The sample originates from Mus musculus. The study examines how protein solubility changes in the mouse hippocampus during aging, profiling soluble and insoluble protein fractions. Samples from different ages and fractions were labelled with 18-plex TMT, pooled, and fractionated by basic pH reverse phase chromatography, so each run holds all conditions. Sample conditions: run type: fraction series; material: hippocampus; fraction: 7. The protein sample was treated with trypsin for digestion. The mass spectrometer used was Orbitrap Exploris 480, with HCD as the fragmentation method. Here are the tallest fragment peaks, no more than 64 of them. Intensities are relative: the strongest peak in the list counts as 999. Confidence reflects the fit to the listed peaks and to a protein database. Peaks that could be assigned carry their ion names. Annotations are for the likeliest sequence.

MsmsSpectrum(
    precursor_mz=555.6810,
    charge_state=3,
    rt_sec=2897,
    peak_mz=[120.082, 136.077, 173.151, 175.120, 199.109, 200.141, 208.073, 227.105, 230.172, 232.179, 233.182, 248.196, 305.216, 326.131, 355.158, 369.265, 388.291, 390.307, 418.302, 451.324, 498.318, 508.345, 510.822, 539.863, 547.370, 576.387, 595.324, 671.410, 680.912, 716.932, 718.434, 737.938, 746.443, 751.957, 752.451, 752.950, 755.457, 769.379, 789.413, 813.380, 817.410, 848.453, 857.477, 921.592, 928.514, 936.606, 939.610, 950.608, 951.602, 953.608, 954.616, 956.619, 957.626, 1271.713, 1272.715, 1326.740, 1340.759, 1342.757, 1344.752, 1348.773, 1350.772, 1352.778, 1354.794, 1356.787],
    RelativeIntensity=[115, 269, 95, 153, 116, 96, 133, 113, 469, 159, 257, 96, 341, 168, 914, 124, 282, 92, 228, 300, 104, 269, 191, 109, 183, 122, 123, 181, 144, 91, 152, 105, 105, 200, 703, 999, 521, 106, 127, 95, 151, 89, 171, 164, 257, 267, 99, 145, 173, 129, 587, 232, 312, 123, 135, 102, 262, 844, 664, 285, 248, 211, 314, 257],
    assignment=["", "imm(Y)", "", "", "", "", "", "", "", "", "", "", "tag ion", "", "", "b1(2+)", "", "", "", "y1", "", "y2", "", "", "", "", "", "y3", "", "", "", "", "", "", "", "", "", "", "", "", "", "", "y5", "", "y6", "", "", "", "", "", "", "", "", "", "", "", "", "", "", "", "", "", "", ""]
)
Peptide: [+304.2071]-K[+304.2071]AGEYGK[+304.2071], 0.90
PTMs: a TMTpro tag on the N-terminus, a TMTpro tag on K1 and a TMTpro tag on K7
Precursor error: +8.0 ppm
Intensity explained: 12%
Backbone bonds with an ion: 5 of 6
Neutral mass: 1664.021 Da
Order not fixed by the main ion series: G3-E4